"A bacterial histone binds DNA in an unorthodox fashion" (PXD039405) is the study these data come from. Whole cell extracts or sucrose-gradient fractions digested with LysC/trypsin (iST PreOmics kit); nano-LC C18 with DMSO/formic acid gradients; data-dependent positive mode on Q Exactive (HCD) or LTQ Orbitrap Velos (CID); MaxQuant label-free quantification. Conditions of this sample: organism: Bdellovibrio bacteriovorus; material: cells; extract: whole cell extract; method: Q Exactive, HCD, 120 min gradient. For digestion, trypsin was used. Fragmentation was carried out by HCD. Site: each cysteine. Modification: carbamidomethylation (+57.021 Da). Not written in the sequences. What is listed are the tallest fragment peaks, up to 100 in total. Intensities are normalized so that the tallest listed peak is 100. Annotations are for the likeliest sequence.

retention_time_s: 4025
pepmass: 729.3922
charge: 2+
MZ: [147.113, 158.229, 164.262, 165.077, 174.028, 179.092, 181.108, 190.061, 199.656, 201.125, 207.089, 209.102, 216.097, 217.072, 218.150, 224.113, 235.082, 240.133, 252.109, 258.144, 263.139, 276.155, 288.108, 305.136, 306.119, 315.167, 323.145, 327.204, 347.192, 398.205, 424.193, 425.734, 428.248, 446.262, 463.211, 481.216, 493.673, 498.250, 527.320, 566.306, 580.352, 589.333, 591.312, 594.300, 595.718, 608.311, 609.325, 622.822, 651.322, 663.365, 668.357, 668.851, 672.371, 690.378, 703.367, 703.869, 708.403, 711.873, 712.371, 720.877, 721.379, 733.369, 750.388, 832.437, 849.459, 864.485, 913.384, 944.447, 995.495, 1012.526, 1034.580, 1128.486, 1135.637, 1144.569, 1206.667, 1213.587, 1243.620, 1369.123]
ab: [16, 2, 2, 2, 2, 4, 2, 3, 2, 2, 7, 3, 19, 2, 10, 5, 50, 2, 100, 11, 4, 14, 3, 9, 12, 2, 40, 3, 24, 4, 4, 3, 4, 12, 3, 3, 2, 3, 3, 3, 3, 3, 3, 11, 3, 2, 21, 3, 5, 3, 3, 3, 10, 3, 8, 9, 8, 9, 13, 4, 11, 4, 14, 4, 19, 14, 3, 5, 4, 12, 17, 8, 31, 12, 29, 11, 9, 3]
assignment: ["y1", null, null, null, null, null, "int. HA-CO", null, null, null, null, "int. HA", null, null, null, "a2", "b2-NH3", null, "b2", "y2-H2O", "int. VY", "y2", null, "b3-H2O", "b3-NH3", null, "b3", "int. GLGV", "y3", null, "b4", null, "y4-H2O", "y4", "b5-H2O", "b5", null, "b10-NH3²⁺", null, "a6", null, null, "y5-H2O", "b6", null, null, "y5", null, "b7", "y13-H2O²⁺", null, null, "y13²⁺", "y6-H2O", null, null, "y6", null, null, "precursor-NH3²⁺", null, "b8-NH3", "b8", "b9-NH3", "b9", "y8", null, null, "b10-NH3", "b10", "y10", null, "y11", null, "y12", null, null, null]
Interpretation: NHATGLGVVYVAEK, probability 99%
Theoretical neutral mass: 1456.7674 Da; Bond coverage: 13 of 13; Observed mass: 1456.770 Da; Residues the ladder does not order: none